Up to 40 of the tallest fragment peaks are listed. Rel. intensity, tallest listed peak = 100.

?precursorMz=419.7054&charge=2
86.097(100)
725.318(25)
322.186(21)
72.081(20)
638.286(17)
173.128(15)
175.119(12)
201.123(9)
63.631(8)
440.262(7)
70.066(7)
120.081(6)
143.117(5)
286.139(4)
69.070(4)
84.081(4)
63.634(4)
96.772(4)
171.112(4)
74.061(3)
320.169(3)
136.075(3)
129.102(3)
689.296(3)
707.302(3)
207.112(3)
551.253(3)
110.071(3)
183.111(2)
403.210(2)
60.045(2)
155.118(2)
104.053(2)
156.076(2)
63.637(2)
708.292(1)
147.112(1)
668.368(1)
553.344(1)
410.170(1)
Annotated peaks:
- 175.119: y1 +R
- 322.186: y2 +F
- 551.253: y4 +ND
- 638.286: y5 +S
- 725.318: y6 +S
- 201.123: b2 +IS
- 707.302: y6-H2O
- 708.292: y6-NH3
- 183.111: b2-H2O
- 173.128: a2
- 60.045: immonium S
- 86.097: immonium L/I
- 120.081: immonium F
Peptide matches:
1) ISSNDFR [confident, 98%]
Theoretical neutral mass: 837.3981 Da; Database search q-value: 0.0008; Order not fixed by the main ion series: N4-D5

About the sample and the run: Sample conditions: organism: Synechococcus; treatment: cyanophage infection. The digestion used trypsin. Fragmentation by HCD; spectra measured on Q Exactive.